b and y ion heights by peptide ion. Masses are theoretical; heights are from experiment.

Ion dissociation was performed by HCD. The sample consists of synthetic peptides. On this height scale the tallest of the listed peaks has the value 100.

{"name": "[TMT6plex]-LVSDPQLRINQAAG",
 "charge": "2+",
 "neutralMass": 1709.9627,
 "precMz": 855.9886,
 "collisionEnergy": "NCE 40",
 "mz": [1067.596, 644.382, 343.254, 442.323, 529.355, 869.493, 842.484, 729.400, 1269.655, 1368.723, 569.843, 741.434, 747.435, 982.577, 147.076, 346.172, 782.954],
 "rel": [100.0, 67.0, 49.0, 19.0, 9.0, 9.0, 4.0, 3.0, 3.0, 3.0, 2.0, 2.0, 2.0, 2.0, 1.0, 1.0, 1.0],
 "ann": ["y10", "b4", "b1", "b2", "b3", "b6", "y8", "y7", "y12", "y13", "b8^2", "b5", "b11^2", "b7", "y2", "y4", "b12^2"]}

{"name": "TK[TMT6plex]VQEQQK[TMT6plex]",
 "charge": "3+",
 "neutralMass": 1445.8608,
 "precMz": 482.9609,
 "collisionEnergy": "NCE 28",
 "mz": [459.313, 376.276, 504.334, 558.381, 632.393, 761.435, 408.245, 686.440, 343.724, 472.274, 815.482, 445.251, 252.671, 316.700, 494.785, 536.303, 381.221, 279.694],
 "rel": [100.0, 85.0, 83.0, 80.0, 58.0, 56.0, 40.0, 34.0, 26.0, 18.0, 18.0, 11.0, 9.0, 9.0, 9.0, 9.0, 8.0, 4.0],
 "ann": ["b2", "y1", "y2", "b3", "y3", "y4", "b5^2", "b4", "b4^2", "b6^2", "b5", "y5^2", "y2^2", "y3^2", "y6^2", "b7^2", "y4^2", "b3^2"]}

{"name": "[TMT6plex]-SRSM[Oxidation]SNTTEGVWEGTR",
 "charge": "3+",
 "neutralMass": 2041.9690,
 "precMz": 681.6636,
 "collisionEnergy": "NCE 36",
 "mz": [804.400, 648.310, 333.188, 933.442, 175.119, 1034.490, 648.806, 698.340, 462.231, 747.378, 620.295, 1135.538, 1249.581, 237.155, 855.901, 280.671, 454.727, 505.250, 791.380, 1336.613, 555.774, 884.412, 934.936, 1395.674, 276.167, 317.202, 324.659, 908.446, 1296.605, 354.189],
 "rel": [100.0, 87.5, 80.4, 64.3, 48.2, 44.7, 33.9, 28.6, 25.0, 17.9, 16.1, 16.1, 16.1, 10.7, 8.9, 7.1, 7.1, 7.1, 7.1, 7.1, 5.4, 5.4, 5.4, 5.4, 3.6, 3.6, 3.6, 3.6, 3.6, 1.8],
 "ann": ["y7", "y5", "y3", "y8", "y1", "y9", "b10^2", "b11^2", "y4", "y6", "b9^2", "y10", "y11", "b2^2", "b13^2", "b3^2", "b6^2", "b7^2", "b12^2", "y12", "b8^2", "b14^2", "b15^2", "b11", "y2", "b1", "y5^2", "b6", "b10", "b4^2"]}

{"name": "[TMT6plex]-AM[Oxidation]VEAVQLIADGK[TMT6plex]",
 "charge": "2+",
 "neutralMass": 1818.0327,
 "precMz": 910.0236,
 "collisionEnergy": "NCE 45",
 "mz": [433.297, 301.207, 619.361, 448.243, 548.324, 376.276, 676.354, 732.445, 747.391, 547.311, 845.529, 846.459, 973.588, 974.518],
 "rel": [100.0, 77.0, 21.0, 17.0, 16.0, 15.0, 11.0, 9.0, 9.0, 5.0, 5.0, 3.0, 2.0, 2.0],
 "ann": ["y2", "b1", "y4", "b2", "y3", "y1", "b4", "y5", "b5", "b3", "y6", "b6", "y7", "b7"]}

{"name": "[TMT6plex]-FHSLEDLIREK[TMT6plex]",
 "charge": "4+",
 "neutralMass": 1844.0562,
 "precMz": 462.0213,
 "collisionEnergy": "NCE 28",
 "mz": [566.332, 622.874, 666.390, 301.168, 257.652, 501.811, 444.297, 514.298, 479.745, 377.239, 357.710, 422.232, 601.330, 387.755, 490.603, 444.596, 536.287, 331.213, 376.276, 415.585, 490.282, 505.318, 447.589],
 "rel": [100.0, 39.0, 36.0, 35.0, 31.0, 31.0, 28.0, 23.0, 14.0, 11.0, 8.0, 8.0, 8.0, 4.0, 4.0, 3.0, 3.0, 2.0, 2.0, 2.0, 2.0, 2.0, 1.0],
 "ann": ["y7^2", "y8^2", "y9^2", "b3^2", "b2^2", "y6^2", "y5^2", "b2", "b6^2", "b1", "b4^2", "b5^2", "b3", "y4^2", "b10^3", "y9^3", "b7^2", "y3^2", "y1", "y8^3", "y10^3", "y2", "b9^3"]}

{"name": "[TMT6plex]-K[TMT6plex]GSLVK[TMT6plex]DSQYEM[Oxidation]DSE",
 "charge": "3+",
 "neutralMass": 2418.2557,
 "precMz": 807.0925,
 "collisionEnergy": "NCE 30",
 "mz": [708.463, 816.008, 962.061, 897.540, 650.950, 235.092, 472.321, 148.060, 422.786, 497.155, 1093.093, 294.218, 350.119, 366.244, 587.428, 1035.579, 789.261, 626.197, 1004.351, 322.728, 844.566, 943.634],
 "rel": [100.0, 50.0, 45.0, 28.8, 21.3, 20.0, 20.0, 12.5, 12.5, 11.3, 7.5, 6.2, 6.2, 6.2, 6.2, 6.2, 5.0, 3.8, 3.8, 2.5, 2.5, 2.5],
 "ann": ["b7^2", "b9^2", "b11^2", "b10^2", "b6^2", "y2", "b5^2", "y1", "b4^2", "y4", "b13^2", "b1^2", "y3", "b3^2", "b1", "b12^2", "y6", "y5", "y8", "b2^2", "b4", "b5"]}

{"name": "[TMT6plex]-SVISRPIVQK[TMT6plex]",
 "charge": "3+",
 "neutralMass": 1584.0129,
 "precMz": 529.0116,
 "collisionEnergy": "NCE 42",
 "mz": [529.355, 416.271, 504.334, 603.403, 376.276, 813.540, 386.748, 317.202, 616.387, 585.382, 634.916, 407.273, 605.379, 485.324, 491.816, 528.840, 541.350],
 "rel": [100.0, 26.0, 25.0, 24.0, 23.0, 18.0, 14.0, 12.0, 9.0, 5.0, 4.0, 3.0, 3.0, 2.0, 2.0, 2.0, 2.0],
 "ann": ["b3", "b2", "y2", "y3", "y1", "y5", "b5^2", "b1", "b4", "y8^2", "y9^2", "y5^2", "b9^2", "y6^2", "b7^2", "y7^2", "b8^2"]}

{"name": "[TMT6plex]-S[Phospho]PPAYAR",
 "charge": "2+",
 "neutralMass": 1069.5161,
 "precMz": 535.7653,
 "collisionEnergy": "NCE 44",
 "mz": [175.119, 674.362, 397.169, 577.309, 246.156, 662.311, 337.685, 409.219],
 "rel": [100.0, 98.0, 33.0, 31.0, 11.0, 7.0, 5.0, 5.0],
 "ann": ["y1", "y6", "b1", "y5", "y2", "b4", "y6^2", "y3"]}

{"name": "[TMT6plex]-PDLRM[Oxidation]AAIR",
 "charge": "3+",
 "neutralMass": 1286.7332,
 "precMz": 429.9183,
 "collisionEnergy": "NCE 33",
 "mz": [442.250, 423.753, 175.119, 356.221, 359.240, 500.776],
 "rel": [100.0, 53.5, 18.6, 4.7, 4.7, 2.3],
 "ann": ["b2", "y7^2", "y1", "b4^2", "y3", "b7^2"]}